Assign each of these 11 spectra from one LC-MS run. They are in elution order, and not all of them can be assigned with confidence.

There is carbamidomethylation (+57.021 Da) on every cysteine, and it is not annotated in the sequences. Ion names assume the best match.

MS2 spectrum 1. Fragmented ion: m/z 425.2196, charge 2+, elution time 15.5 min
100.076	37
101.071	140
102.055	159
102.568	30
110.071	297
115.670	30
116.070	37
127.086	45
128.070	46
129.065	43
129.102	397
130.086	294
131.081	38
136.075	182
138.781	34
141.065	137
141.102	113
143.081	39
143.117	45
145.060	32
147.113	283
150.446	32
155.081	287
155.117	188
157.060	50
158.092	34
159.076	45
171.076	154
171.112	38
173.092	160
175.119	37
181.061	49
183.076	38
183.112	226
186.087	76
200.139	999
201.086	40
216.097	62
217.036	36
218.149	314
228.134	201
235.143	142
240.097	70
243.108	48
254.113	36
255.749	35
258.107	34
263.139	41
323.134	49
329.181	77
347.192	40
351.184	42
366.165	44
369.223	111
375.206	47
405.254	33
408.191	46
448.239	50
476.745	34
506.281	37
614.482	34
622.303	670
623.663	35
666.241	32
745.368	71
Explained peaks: 200.14 (a2); 622.30 (y6); 129.10 (y1-H2O); 218.15 (y2); 130.09 (y1-NH3); 147.11 (y1); 228.13 (b2); 102.06 (imm E); 329.18 (y3-H2O); 448.24 (y4); 347.19 (y3)
Sequence: NLSSTEAK
ID confidence: 0.80
Runners-up: other - 0.20

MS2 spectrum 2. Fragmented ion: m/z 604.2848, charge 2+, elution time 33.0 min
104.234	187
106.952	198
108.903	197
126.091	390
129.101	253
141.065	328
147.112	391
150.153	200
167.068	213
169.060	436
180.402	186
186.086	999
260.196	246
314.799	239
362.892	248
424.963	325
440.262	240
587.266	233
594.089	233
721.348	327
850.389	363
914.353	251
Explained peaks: 186.09 (b2); 169.06 (b2-NH3); 147.11 (y1); 850.39 (y7); 721.35 (y6); 129.10 (y1-H2O); 260.20 (y2)
Sequence: ANTAENESMLK
ID confidence: 0.95
Runners-up: none
Modified residues: none

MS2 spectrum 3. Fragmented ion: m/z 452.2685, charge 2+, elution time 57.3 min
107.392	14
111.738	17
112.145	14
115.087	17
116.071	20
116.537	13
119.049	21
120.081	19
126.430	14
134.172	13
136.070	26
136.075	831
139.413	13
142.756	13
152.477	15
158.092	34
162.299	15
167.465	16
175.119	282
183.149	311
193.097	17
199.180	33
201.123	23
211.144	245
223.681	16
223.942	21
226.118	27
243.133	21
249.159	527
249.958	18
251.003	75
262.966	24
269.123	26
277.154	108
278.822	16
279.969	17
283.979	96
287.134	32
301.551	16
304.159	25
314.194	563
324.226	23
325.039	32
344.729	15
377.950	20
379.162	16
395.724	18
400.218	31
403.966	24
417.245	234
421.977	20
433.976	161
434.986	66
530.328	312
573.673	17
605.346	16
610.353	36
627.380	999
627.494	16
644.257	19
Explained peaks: 627.38 (y5); 136.08 (imm Y); 314.19 (y5++); 249.16 (a2); 530.33 (y4); 183.15 (internal PL-CO); 175.12 (y1); 211.14 (internal PL); 417.25 (y3); 277.15 (b2); 610.35 (y5-NH3); 158.09 (y1-NH3); 287.13 (y2-NH3); 400.22 (y3-NH3); 304.16 (y2); 324.23 (internal PLI); 243.13 (internal IE); 395.72 (y6++)
Sequence: IYPLIER
ID confidence: 0.95
Runners-up: none
Modified residues: none

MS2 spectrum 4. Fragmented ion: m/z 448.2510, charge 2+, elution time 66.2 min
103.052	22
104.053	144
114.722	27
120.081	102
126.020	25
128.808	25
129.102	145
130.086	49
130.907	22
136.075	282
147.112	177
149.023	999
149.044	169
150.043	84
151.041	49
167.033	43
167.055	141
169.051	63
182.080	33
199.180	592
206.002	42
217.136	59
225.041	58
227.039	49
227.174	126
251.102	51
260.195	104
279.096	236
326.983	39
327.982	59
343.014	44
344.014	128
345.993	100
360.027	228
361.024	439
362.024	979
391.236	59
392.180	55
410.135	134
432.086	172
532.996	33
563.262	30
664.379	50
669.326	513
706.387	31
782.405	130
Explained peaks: 199.18 (a2); 669.33 (y5); 136.08 (imm Y); 147.11 (y1); 129.10 (y1-H2O); 104.05 (imm M); 410.14 (internal YDM); 782.41 (y6); 227.17 (b2); 260.20 (y2); 391.24 (y3); 392.18 (internal IYD); 130.09 (y1-NH3)
Sequence: IIYDMLK
ID confidence: 0.90
Runners-up: none
Modified residues: none
Protein: Glutamate--cysteine ligase (bma-gcs-1, A0A158T1F1)
Protein's organism: Brugia malayi

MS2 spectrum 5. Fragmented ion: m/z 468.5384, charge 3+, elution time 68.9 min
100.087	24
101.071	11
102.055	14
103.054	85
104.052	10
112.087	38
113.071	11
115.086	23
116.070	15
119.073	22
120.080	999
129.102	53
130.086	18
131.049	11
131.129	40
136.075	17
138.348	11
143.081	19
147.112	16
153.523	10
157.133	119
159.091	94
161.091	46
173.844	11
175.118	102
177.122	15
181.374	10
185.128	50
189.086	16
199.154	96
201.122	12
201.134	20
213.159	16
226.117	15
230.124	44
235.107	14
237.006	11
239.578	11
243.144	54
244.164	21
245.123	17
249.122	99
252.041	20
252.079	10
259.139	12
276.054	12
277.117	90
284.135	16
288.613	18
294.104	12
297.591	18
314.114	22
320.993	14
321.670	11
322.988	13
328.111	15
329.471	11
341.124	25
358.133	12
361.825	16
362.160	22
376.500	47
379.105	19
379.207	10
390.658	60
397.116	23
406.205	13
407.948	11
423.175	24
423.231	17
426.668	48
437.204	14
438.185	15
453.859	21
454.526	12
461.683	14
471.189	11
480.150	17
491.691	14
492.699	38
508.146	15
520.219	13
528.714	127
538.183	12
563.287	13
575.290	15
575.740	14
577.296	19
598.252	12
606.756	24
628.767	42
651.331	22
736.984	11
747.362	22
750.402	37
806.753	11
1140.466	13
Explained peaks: no assignments
Sequence: no reliable match

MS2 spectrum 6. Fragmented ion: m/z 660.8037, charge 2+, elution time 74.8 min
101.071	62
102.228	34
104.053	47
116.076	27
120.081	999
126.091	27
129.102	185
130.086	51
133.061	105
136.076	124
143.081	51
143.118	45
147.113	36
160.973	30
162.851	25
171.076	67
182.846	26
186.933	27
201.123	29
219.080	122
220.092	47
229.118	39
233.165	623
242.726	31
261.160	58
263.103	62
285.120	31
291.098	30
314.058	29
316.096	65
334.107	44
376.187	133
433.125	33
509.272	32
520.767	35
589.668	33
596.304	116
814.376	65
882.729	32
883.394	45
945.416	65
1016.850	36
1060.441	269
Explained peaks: 120.08 (imm F); 233.17 (a2); 1060.44 (y9); 129.10 (y1-H2O); 376.19 (b3); 219.08 (internal MS); 596.30 (y5); 814.38 (y7); 945.42 (y8); 316.10 (internal DMS-H2O); 101.07 (imm Q); 261.16 (b2); 130.09 (y1-NH3); 104.05 (imm M); 334.11 (internal DMS); 229.12 (internal ID); 147.11 (y1); 509.27 (y4); 201.12 (internal ID-CO)
Sequence: FIDMSMSSQFK
ID confidence: 0.85
Runners-up: other - 0.15
Modified residues: none

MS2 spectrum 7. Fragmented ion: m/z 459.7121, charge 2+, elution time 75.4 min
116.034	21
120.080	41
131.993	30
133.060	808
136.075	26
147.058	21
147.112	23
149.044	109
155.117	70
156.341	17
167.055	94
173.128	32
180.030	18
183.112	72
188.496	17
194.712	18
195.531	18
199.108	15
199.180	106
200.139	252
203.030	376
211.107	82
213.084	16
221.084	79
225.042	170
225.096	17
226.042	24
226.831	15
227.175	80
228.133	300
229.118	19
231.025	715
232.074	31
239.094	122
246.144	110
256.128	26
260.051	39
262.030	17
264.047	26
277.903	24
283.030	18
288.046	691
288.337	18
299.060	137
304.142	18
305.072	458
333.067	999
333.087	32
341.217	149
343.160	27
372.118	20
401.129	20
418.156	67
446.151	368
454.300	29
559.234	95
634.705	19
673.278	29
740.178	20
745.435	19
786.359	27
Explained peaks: no assignments
Sequence: unknown

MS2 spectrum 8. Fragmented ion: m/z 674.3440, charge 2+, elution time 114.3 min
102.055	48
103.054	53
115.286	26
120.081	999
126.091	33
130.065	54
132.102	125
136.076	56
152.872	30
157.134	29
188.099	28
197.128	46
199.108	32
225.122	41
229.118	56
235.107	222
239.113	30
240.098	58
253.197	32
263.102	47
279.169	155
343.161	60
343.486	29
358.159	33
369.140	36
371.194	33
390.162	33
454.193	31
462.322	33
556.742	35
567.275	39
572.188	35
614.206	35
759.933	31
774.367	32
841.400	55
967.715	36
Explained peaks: no assignments
Sequence: unknown

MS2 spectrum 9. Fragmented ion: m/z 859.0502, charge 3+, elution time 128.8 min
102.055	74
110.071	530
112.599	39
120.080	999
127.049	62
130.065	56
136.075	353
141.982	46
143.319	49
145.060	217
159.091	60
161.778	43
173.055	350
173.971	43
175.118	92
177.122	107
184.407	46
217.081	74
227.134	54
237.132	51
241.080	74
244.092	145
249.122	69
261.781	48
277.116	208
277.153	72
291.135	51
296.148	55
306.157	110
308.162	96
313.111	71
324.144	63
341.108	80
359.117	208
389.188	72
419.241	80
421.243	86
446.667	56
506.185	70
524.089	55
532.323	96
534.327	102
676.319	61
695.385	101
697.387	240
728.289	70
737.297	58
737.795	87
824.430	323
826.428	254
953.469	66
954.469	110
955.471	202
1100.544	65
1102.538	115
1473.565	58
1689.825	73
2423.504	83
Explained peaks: no assignments
Sequence: none found

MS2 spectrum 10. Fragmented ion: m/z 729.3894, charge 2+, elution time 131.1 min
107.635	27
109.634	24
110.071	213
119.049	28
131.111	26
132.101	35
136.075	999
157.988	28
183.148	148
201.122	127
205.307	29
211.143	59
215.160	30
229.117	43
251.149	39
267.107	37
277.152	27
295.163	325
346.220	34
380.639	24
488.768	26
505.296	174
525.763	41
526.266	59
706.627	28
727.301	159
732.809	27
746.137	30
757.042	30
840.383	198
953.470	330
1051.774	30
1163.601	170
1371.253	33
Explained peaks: no assignments
Sequence: no reliable match

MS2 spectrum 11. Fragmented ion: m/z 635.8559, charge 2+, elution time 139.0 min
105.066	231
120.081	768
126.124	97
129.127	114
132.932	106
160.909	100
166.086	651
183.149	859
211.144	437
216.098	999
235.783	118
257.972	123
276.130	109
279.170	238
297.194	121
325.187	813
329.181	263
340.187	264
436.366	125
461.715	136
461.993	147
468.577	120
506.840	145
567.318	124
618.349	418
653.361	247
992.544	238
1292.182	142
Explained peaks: no assignments
Sequence: no peptide assigned

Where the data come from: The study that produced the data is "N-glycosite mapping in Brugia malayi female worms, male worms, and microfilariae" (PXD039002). The sample derives from Brugia malayi. Sample details: material: whole worms; time: adult female; treatment: PNGase F deglycosylation in 18O water; extract: total tryptic peptides (no enrichment). Digestion enzyme: trypsin. Recorded with HCD fragmentation (instrument: Q Exactive).